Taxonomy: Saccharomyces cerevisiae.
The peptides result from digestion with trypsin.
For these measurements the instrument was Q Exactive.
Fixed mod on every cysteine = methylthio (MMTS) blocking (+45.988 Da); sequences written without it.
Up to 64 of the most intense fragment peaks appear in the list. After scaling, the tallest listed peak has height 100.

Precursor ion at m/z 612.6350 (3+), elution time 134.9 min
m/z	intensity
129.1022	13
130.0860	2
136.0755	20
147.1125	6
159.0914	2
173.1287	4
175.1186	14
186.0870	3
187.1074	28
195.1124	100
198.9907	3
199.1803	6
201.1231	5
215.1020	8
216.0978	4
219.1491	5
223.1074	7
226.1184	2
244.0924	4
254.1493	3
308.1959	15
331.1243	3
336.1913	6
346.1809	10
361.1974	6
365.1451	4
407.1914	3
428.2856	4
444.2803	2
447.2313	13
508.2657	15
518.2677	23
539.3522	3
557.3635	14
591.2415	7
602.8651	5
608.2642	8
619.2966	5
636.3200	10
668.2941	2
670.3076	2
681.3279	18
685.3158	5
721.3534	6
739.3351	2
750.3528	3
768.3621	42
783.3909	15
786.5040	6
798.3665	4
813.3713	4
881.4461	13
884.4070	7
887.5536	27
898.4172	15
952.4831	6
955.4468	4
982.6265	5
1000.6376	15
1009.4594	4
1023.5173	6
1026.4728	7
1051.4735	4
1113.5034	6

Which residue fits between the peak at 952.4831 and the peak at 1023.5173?
Spacing 71.0342 -> alanine (A), residue mass 71.0371.

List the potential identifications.
1) DVGQDGLQAAISYATGNR - 0.99

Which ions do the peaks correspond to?
136.08 (Imm-Y), 175.12 (y1), 187.11 (a2), 215.10 (b2), 346.18 (y3), 447.23 (y4), 518.27 (y5), 668.29 (b7-NH3), 681.33 (y6), 685.32 (b7), 750.35 (y7-H2O), 768.36 (y7), 813.37 (b8), 881.45 (y8), 884.41 (b9), 952.48 (y9), 955.45 (b10), 1023.52 (y10)

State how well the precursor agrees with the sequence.
The m/z should be 612.6343 in theory, so the error is +1.2 ppm.

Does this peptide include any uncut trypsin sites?
None present.

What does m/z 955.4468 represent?
m/z 955.4468 is b10: the first 10 residues (DVGQDGLQAA), charge 1+.

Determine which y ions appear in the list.
y1, y3, y4, y5, y6, y7, y8, y9 and y10.